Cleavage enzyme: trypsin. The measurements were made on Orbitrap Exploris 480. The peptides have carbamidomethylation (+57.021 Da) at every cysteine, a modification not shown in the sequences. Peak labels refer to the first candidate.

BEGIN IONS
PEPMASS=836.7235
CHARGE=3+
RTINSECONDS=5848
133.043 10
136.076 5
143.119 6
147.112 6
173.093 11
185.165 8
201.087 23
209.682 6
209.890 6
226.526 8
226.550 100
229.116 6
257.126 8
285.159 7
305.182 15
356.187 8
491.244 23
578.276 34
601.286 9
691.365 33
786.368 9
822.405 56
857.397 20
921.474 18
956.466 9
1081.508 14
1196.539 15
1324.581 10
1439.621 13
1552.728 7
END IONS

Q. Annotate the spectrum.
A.
147.112 → y1 +K
305.182 → y3 +SA
491.244 → y5 +GE
578.276 → y6 +S
691.365 → y7 +L
822.405 → y8 +M
921.474 → y9 +V
1081.508 → y10 +C
1196.539 → y11 +D
1324.581 → y13 +GA
1439.621 → y14 +D
1552.728 → y15 +L
201.087 → b2 +AE
601.286 → b6
786.368 → b8 +AN
857.397 → b9 +A
956.466 → b10 +V
173.093 → a2
257.126 → int ANA
285.159 → int VAN
133.043 → Imm-C(cam)

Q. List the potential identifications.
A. AEVSDVANAVLDGADCVMLSGESAK
Conf.: 0.99

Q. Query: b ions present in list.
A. b2, b6, b8, b9 and b10.

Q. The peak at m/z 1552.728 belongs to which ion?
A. The peak at m/z 1552.728 comes from y15, that is, the last 15 residues (LDGADCVMLSGESAK), charge 1+.

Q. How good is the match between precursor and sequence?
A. By calculation the m/z is 836.7246, which means an error of -1.3 ppm.